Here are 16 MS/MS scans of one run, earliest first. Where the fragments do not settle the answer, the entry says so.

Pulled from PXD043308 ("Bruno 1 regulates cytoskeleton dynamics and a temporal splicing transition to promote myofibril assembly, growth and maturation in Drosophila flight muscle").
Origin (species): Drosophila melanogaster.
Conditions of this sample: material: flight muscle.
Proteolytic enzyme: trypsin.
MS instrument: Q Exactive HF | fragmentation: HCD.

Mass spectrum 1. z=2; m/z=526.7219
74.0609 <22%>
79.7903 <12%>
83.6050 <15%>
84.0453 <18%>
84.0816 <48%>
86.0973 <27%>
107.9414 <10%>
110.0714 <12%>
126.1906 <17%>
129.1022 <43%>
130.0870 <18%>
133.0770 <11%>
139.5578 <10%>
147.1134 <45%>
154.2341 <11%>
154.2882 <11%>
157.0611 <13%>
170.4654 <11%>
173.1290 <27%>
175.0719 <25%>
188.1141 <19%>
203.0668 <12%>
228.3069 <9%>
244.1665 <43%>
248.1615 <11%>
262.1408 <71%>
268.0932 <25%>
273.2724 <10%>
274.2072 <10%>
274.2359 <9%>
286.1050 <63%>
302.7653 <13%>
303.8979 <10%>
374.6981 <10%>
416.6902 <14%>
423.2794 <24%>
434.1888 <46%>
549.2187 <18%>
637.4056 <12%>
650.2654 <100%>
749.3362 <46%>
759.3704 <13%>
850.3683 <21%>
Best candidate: DSTVTN[Deamidated]GDDK
Confidence in the match: 0.99
Annotation: y1+ (147.1134), y2+ (262.1408), y4+ (434.1888), y5+ (549.2187), y6+ (650.2654), y7+ (749.3362), b2+ (203.0668), y1-H2O+ (129.1022), y1-NH3+ (130.0870), y8-H2O++ (416.6902), b3-H2O+ (286.1050), a2+ (175.0719), Imm-T (74.0609), Imm-K-NH3 (84.0816)

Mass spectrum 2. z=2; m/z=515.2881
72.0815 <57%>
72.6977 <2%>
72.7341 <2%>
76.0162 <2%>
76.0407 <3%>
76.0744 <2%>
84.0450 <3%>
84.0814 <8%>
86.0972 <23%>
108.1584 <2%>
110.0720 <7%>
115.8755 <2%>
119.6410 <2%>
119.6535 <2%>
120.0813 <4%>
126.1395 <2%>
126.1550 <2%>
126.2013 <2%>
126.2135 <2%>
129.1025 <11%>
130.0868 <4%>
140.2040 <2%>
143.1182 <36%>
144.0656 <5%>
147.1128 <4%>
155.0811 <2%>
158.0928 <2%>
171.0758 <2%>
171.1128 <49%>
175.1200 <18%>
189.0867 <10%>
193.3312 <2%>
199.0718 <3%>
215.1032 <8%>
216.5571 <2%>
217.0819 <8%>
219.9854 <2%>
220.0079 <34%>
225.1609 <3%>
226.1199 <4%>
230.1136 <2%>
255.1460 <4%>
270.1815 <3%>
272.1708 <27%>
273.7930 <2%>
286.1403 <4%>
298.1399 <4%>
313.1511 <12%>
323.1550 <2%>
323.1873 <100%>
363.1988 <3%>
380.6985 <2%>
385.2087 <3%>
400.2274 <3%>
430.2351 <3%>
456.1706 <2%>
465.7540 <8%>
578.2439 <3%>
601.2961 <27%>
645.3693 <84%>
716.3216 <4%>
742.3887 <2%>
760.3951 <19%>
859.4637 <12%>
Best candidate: VAVDPK[Carbamidomethyl]STR
Confidence in the match: 0.75
Annotation: y1+ (175.1200), y3+ (363.1988), y5+ (645.3693), y5++ (323.1873), y6+ (760.3951), y6++ (380.6985), y7+ (859.4637), y7++ (430.2351), y8++ (465.7540), b2+ (171.1128), b3+ (270.1815), b4+ (385.2087), y1-NH3+ (158.0928), y6-H2O+ (742.3887), a2+ (143.1182), int. ST-H2O (171.0758), int. ST (189.0867), int. VD (215.1032), int. AVD (286.1403), Imm-V (72.0815)

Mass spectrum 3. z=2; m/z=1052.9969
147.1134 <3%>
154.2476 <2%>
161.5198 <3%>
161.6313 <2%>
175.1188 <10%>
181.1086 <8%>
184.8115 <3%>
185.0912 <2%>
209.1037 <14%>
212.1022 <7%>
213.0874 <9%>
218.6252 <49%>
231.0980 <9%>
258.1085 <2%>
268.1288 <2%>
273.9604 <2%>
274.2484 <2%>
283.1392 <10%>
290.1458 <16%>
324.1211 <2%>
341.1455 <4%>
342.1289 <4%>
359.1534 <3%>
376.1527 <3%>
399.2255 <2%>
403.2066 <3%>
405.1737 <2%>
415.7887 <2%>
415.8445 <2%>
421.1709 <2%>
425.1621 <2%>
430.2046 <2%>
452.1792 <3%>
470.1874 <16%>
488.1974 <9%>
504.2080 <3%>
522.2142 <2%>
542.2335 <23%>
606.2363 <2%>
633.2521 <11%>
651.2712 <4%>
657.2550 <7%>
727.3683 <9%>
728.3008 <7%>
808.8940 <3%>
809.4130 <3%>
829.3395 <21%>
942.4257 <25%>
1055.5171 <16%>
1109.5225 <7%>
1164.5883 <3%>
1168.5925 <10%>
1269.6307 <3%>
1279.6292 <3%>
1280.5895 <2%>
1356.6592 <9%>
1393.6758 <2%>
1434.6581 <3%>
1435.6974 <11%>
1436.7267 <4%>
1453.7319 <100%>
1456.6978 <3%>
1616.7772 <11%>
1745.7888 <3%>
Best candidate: GAETEYPSTLILTADHDDR at M+1
Confidence in the match: 0.99
Annotation: y1+ (175.1188), y2+ (290.1458), y3+ (405.1737), y4+ (542.2335), y5+ (657.2550), y6+ (728.3008), y7+ (829.3395), y8+ (942.4257), y9+ (1055.5171), y10+ (1168.5925), y11+ (1269.6307), y12+ (1356.6592), y13+ (1453.7319), y13++ (727.3683), y14+ (1616.7772), y14++ (808.8940), b3+ (258.1085), b4+ (359.1534), b5+ (488.1974), b6+ (651.2712), y13-H2O+ (1435.6974), y13-NH3+ (1436.7267), b4-H2O+ (341.1455), b5-H2O+ (470.1874), b6-H2O+ (633.2521), int. PS (185.0912), int. ET-H2O (213.0874), int. ET (231.0980), int. PSTL (399.2255)

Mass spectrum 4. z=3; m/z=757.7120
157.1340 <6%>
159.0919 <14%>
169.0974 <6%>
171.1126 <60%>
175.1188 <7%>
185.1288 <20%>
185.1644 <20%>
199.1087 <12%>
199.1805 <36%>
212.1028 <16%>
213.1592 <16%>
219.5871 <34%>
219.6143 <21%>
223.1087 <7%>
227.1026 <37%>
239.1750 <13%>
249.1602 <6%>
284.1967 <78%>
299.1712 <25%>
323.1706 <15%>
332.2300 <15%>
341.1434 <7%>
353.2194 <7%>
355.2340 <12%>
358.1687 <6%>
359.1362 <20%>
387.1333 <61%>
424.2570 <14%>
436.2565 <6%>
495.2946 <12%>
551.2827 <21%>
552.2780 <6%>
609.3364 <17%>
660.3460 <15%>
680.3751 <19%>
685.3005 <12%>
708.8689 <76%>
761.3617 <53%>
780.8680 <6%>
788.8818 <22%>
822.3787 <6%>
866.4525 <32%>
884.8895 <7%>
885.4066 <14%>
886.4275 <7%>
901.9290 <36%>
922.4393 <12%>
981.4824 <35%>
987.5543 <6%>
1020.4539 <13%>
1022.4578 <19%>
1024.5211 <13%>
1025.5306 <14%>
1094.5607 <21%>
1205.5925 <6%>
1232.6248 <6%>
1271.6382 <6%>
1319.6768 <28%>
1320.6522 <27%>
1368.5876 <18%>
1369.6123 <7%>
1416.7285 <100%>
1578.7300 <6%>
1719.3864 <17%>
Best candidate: AVLANPEC[Carbamidomethyl]PPQIDWANYK[Carbamidomethyl]K
Confidence in the match: 0.65
Alternative assignments: AVLANPEC[Carbamidomethyl]PPQIDWANYKK[Carbamidomethyl] (confidence 0.05)
Annotation (top candidate): y2+ (332.2300), y3+ (495.2946), y4+ (609.3364), y5+ (680.3751), y6+ (866.4525), y7+ (981.4824), y8+ (1094.5607), y10+ (1319.6768), y10++ (660.3460), y11+ (1416.7285), y11++ (708.8689), y12++ (788.8818), y14++ (901.9290), b2+ (171.1126), b3+ (284.1967), b4+ (355.2340), y9-NH3+ (1205.5925), int. LA-CO (157.1340), int. LA (185.1288), int. VL-CO (185.1644), int. PE-CO (199.1087), int. NP (212.1028), int. VL (213.1592), int. PE (227.1026), int. LAN (299.1712), int. PPQ (323.1706), int. NPE (341.1434), int. PEC[Carbamidomethyl] (387.1333), int. PPQI (436.2565), int. PPQID (551.2827), Imm-W (159.0919)

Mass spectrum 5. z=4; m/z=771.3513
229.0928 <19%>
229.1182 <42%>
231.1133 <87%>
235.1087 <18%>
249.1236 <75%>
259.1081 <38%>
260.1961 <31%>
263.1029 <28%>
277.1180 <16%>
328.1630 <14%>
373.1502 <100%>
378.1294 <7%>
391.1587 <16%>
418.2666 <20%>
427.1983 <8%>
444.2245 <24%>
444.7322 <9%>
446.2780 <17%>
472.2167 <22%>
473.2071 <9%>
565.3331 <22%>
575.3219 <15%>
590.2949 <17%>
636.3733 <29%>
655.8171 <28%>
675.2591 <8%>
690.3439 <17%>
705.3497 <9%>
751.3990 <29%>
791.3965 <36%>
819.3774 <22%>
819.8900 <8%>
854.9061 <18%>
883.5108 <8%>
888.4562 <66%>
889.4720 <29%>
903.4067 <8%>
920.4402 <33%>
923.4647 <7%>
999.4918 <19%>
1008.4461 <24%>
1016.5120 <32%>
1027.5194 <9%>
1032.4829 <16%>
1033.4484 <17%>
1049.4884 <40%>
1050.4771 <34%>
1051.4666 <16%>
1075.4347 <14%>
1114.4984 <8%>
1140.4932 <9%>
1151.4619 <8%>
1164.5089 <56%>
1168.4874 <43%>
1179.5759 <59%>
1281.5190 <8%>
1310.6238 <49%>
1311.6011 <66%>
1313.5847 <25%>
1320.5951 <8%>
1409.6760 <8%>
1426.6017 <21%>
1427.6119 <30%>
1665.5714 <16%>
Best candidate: EFNVLNHGDC[Carbamidomethyl]WANNVMYQHDAFGTIK at M+2
Confidence in the match: 0.98
Annotation: y2+ (260.1961), y4+ (418.2666), y5+ (565.3331), y6+ (636.3733), y7+ (751.3990), y8+ (888.4562), y8++ (444.7322), y9+ (1016.5120), y10+ (1179.5759), y10++ (590.2949), y11+ (1310.6238), y11++ (655.8171), y12+ (1409.6760), y12++ (705.3497), y14++ (819.3774), y15++ (854.9061), b2+ (277.1180), b3+ (391.1587), y9-NH3+ (999.4918), b2-H2O+ (259.1081), b3-H2O+ (373.1502), b4-H2O+ (472.2167), b4-NH3+ (473.2071), b9-H2O+ (1008.4461), b10-H2O+ (1168.4874), b12-NH3+ (1426.6017), a2+ (249.1236), int. NN (229.0928), int. NNV (328.1630), b12-NH3+ isotope (1427.6119)

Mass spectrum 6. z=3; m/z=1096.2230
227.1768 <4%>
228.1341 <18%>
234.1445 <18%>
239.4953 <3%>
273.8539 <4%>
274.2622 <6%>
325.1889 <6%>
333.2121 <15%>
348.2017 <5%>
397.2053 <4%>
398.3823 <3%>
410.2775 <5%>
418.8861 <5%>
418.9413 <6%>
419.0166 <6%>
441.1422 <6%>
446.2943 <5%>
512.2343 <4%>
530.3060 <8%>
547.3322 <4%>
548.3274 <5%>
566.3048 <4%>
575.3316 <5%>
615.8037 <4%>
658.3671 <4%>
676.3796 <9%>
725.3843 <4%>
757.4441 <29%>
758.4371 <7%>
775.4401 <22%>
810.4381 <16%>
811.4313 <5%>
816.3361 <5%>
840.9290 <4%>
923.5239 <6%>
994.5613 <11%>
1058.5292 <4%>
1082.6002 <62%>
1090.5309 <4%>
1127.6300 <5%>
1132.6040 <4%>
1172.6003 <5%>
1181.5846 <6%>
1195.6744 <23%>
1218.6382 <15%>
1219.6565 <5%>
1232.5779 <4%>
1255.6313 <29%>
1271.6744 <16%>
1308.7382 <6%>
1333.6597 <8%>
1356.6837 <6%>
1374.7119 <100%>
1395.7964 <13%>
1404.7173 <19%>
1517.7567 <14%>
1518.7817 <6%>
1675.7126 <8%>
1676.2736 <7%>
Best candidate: INPLHTVPALDDNGFYLADSHAINSYLVSK at M+2
Confidence in the match: 0.85
Alternative assignments: INPLHTVPALDDN[Deamidated]GFYLADSHAINSYLVSK at M+1 (confidence 0.15)
Annotation (top candidate): y2+ (234.1445), y3+ (333.2121), y4+ (446.2943), y7+ (810.4381), y8+ (923.5239), y9+ (994.5613), y10++ (566.3048), y11+ (1218.6382), y12+ (1333.6597), y13+ (1404.7173), y15++ (840.9290), y23++ (1255.6313), b2+ (228.1341), b3+ (325.1889), b5+ (575.3316), b6+ (676.3796), b7+ (775.4401), b22++ (1181.5846), y7-NH3++ (397.2053), b6-H2O+ (658.3671), b7-H2O+ (757.4441), b28-NH3++ (1517.7567), a5+ (547.3322), int. PLH (348.2017), int. PALDD (512.2343)

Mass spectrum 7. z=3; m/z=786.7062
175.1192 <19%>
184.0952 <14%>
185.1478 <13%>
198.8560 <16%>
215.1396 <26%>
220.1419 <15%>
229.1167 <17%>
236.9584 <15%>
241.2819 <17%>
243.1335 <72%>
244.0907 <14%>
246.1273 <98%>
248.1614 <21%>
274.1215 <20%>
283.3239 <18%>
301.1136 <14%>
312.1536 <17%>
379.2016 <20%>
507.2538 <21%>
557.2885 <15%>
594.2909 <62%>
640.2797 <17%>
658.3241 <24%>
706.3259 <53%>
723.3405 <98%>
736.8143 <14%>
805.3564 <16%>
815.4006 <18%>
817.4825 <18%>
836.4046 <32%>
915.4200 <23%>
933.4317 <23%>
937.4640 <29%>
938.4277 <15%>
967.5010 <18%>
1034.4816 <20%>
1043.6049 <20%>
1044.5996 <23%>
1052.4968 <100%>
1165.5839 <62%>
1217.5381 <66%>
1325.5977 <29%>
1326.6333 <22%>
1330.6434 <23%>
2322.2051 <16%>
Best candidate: QFADTLEQVC[Carbamidomethyl]IDTIESGAMTK at M+1
Confidence in the match: 0.99
Annotation: y2+ (248.1614), y3+ (379.2016), y5+ (507.2538), y6+ (594.2909), y7+ (723.3405), y8+ (836.4046), y9+ (937.4640), y10+ (1052.4968), y11+ (1165.5839), y12+ (1325.5977), b8+ (933.4317), y10-H2O+ (1034.4816), b6-H2O+ (658.3241), b8-H2O+ (915.4200), int. TL (215.1396), int. ID (229.1167), int. LE (243.1335), int. C[Carbamidomethyl]I-CO (246.1273), int. C[Carbamidomethyl]I (274.1215)

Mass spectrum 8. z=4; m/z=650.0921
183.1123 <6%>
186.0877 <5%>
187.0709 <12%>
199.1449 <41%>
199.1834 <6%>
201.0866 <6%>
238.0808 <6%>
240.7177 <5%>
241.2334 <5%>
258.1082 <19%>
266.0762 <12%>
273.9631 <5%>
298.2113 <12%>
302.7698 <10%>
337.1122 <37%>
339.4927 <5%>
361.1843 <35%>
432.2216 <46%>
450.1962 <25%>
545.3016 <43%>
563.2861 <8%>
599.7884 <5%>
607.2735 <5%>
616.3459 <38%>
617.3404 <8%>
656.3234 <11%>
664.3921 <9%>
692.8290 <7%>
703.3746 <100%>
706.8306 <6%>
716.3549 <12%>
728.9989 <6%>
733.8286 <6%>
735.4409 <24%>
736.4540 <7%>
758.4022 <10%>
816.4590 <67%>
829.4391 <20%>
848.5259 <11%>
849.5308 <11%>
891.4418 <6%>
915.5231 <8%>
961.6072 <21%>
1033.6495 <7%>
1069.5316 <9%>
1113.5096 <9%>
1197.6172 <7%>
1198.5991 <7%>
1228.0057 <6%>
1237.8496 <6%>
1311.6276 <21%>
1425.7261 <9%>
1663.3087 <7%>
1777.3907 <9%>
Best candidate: VVVVEDHYQQGGLGEAVLSALAGER at M+1
Confidence in the match: 0.90
Annotation: y3+ (361.1843), y4+ (432.2216), y5+ (545.3016), y6+ (616.3459), y7+ (703.3746), y8+ (816.4590), y9+ (915.5231), b2+ (199.1449), b3+ (298.2113), b9+ (1069.5316), b12+ (1311.6276), b12++ (656.3234), int. QG (186.0877), int. GE (187.0709), int. EA (201.0866), int. GEA (258.1082)

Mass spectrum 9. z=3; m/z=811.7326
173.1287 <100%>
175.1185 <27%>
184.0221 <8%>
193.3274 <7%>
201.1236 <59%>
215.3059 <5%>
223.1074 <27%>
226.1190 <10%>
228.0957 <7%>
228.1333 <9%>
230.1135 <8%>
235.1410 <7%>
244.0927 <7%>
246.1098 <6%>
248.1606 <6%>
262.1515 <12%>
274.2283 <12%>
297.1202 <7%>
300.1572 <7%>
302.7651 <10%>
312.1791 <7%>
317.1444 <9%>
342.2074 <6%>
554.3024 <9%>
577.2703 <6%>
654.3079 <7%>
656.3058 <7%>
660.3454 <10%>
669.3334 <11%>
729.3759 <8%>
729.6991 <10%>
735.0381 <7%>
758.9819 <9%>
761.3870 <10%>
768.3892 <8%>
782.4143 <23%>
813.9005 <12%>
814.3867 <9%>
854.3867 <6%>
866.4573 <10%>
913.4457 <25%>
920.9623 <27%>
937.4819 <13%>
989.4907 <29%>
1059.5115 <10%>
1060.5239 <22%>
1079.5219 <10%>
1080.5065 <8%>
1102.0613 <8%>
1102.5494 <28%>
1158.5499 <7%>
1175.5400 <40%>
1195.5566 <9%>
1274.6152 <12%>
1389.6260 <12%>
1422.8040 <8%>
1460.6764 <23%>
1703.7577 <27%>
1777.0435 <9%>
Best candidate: SIISSAAVNEADVDFMLDEIHR at M+1
Confidence in the match: 0.99
Annotation: y1+ (175.1185), y2+ (312.1791), y4+ (554.3024), y5+ (669.3334), y6+ (782.4143), y7+ (913.4457), y8+ (1060.5239), y9+ (1175.5400), y10+ (1274.6152), y11+ (1389.6260), y12+ (1460.6764), y14+ (1703.7577), b2+ (201.1236), b12+ (1158.5499), a2+ (173.1287), int. SSA-H2O (228.0957), int. SAA (230.1135), int. NE (244.0927), int. SSA (246.1098), int. SSAA (317.1444)

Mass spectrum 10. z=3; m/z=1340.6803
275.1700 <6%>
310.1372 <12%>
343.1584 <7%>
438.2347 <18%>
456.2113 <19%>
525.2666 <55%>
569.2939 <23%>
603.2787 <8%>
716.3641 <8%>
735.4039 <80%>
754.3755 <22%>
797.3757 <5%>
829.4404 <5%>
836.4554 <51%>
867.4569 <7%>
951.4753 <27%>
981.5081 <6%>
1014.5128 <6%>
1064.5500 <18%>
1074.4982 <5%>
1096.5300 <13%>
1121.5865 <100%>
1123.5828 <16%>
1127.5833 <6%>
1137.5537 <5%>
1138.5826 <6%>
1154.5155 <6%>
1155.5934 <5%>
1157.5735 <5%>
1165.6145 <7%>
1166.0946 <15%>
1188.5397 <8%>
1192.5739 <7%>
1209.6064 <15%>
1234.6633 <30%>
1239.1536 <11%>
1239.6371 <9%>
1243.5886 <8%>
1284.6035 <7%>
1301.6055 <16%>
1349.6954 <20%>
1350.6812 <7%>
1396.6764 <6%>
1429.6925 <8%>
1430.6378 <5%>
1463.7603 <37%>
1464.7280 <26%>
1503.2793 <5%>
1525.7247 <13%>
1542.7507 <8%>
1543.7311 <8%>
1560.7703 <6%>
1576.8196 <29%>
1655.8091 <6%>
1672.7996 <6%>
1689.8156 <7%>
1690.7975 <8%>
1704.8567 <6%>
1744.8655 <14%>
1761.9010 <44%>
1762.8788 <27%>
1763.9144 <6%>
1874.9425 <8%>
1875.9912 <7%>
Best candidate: YIGYTTNFNNIQIFPETQLGQLNDIGLDTPISYQK at M+1
Confidence in the match: 0.85
Alternative assignments: YIGYTTNFNNIQIFPETQ[Deamidated]LGQLNDIGLDTPISYQK (confidence 0.10)
Annotation (top candidate): y2+ (275.1700), y3+ (438.2347), y4+ (525.2666), y6+ (735.4039), y7+ (836.4554), y8+ (951.4753), y9+ (1064.5500), y10+ (1121.5865), y11+ (1234.6633), y12+ (1349.6954), y13+ (1463.7603), y14+ (1576.8196), y15+ (1704.8567), y16+ (1761.9010), y21++ (1165.6145), y22++ (1239.1536), b9+ (1074.4982), b10+ (1188.5397), b11+ (1301.6055), b12+ (1429.6925), b13+ (1542.7507), b14+ (1689.8156), y16-NH3+ (1744.8655), y24-H2O++ (1350.6812), y26-NH3++ (1464.7280), b11-NH3+ (1284.6035), b13-NH3+ (1525.7247), b14-NH3+ (1672.7996), int. LND (343.1584), int. PETQ (456.2113), int. PETQL (569.2939)

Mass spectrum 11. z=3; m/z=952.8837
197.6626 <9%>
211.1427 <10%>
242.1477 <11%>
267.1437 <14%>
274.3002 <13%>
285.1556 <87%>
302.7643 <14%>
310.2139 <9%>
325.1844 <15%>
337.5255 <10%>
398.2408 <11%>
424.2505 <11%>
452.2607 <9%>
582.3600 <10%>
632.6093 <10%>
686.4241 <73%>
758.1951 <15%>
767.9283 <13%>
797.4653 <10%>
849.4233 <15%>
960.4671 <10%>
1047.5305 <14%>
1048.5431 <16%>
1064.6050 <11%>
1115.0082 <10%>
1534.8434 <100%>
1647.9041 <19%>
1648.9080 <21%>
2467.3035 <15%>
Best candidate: NAVIQAGLVQTILPMLEIHQPPVVFK at M+1
Confidence in the match: 0.60
Annotation: y6+ (686.4241), y9+ (1064.6050), y13+ (1534.8434), y13++ (767.9283), y14+ (1647.9041), b3+ (285.1556), b4+ (398.2408), y7-NH3+ (797.4653), b3-H2O+ (267.1437), int. LP (211.1427), int. IQ (242.1477), y14+ isotope (1648.9080)

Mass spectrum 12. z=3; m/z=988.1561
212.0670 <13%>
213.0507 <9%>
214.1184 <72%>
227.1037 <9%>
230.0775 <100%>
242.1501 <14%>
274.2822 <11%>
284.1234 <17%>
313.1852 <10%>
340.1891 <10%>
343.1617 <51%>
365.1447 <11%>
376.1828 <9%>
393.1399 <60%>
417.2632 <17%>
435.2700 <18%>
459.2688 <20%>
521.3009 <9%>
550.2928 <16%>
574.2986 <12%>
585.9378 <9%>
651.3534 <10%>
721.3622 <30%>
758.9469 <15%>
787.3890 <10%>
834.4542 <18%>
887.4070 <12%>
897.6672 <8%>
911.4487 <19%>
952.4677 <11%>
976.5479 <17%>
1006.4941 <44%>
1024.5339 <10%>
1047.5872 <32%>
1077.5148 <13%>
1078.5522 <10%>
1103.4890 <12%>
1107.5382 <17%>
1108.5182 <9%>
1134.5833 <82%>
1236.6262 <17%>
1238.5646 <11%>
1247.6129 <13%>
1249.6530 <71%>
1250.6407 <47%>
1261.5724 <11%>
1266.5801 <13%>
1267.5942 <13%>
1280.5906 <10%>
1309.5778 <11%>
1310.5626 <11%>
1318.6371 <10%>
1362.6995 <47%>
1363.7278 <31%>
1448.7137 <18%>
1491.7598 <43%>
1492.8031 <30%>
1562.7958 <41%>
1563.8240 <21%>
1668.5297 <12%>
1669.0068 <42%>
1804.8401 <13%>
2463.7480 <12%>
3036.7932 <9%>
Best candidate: VFYHLGSFEDALTYALGAGDLFDVNAR at M+1
Confidence in the match: 0.90
Annotation: y4+ (459.2688), y5+ (574.2986), y6+ (721.3622), y7+ (834.4542), y9+ (1006.4941), b11+ (1266.5801), b11+ isotope (1267.5942)

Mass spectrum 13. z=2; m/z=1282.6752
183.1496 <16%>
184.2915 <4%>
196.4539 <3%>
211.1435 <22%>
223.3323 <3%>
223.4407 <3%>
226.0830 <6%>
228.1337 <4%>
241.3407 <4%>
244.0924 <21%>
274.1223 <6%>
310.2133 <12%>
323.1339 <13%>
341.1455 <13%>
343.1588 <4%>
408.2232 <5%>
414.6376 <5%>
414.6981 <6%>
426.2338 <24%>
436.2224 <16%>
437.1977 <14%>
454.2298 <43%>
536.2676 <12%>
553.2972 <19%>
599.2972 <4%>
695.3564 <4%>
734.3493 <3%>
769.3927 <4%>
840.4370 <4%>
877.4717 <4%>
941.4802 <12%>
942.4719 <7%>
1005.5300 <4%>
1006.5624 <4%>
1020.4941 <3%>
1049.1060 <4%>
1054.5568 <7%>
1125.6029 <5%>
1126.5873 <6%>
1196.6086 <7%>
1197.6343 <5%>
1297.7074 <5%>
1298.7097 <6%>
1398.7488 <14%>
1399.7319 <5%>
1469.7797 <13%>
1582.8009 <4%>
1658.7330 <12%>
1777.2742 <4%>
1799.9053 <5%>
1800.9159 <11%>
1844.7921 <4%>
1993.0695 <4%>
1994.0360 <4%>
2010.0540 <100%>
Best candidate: ENPLVPLGC[Carbamidomethyl]LATTAALTAGLYNFR at M+2
Confidence in the match: 0.99
Annotation: y3+ (436.2224), y4+ (599.2972), y6+ (769.3927), y7+ (840.4370), y8+ (941.4802), y9+ (1054.5568), y10+ (1125.6029), y12+ (1297.7074), y13+ (1398.7488), y14+ (1469.7797), y17+ (1799.9053), y19+ (2010.0540), y19++ (1005.5300), b2+ (244.0924), b3+ (341.1455), b4+ (454.2298), b5+ (553.2972), y5-NH3+ (695.3564), b2-H2O+ (226.0830), b3-H2O+ (323.1339), b4-NH3+ (437.1977), b5-NH3+ (536.2676), a4+ (426.2338), int. PL-CO (183.1496), int. PL (211.1435), int. C[Carbamidomethyl]L (274.1223), int. PLV (310.2133), y12+ isotope (1298.7097), y17+ isotope (1800.9159)

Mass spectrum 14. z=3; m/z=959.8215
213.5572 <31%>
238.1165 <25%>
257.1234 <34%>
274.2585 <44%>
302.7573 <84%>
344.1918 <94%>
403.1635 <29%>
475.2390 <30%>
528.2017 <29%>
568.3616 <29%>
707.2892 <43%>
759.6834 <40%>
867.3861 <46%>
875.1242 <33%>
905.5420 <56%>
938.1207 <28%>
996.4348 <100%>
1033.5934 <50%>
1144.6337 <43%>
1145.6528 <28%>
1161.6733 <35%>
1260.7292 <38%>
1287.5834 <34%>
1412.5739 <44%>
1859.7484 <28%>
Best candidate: WPDEPLEEMDSTLAVQQYIQQLIK at M+3
Confidence in the match: 0.85
Annotation: y7+ (905.5420), y8+ (1033.5934), y9+ (1161.6733), y10+ (1260.7292), b4+ (528.2017), b7+ (867.3861), b8+ (996.4348), y9-NH3+ (1144.6337), b12-H2O+ (1412.5739), int. QQ (257.1234)

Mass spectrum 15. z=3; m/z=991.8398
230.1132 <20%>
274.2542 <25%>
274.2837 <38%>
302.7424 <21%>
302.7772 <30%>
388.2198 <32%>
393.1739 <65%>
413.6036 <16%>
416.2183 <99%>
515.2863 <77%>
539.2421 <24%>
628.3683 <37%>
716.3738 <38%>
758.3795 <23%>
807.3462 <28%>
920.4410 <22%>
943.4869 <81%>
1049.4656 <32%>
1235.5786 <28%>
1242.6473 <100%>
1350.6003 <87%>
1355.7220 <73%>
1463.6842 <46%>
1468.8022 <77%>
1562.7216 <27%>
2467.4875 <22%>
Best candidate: EPTTQITLNALDIVLDSVELHFEC[Carbamidomethyl]SK at M+1
Confidence in the match: 0.90
Annotation: y6+ (807.3462), y7+ (920.4410), y8+ (1049.4656), y10+ (1235.5786), y11+ (1350.6003), y12+ (1463.6842), y13+ (1562.7216), y16-H2O++ (943.4869), b5-H2O+ (539.2421)

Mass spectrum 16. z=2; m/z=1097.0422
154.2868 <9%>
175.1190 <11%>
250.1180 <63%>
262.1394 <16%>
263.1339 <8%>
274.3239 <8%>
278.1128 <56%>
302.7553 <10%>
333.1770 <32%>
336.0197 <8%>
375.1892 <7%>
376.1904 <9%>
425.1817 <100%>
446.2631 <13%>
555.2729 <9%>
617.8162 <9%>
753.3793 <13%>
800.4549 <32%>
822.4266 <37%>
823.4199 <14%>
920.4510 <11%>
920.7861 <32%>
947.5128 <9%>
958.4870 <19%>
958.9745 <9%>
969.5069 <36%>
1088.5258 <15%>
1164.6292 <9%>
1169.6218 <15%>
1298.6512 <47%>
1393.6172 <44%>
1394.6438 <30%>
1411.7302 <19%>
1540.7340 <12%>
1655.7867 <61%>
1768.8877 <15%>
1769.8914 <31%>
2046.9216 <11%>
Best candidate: NYFIDEIESIFPGLSLADK, carrying a sodium ion in place of a proton (+21.982 Da) at an undetermined site
Confidence in the match: 0.90
Annotation: y2+ (262.1394), y3+ (333.1770), y4+ (446.2631), y8+ (800.4549), y9+ (947.5128), y12+ (1298.6512), y13+ (1411.7302), y15+ (1655.7867), y16+ (1768.8877), y17++ (958.4870), b2+ (278.1128), b3+ (425.1817), b11+ (1393.6172), a2+ (250.1180), precursor-NH3++ (1088.5258), y16+ isotope (1769.8914)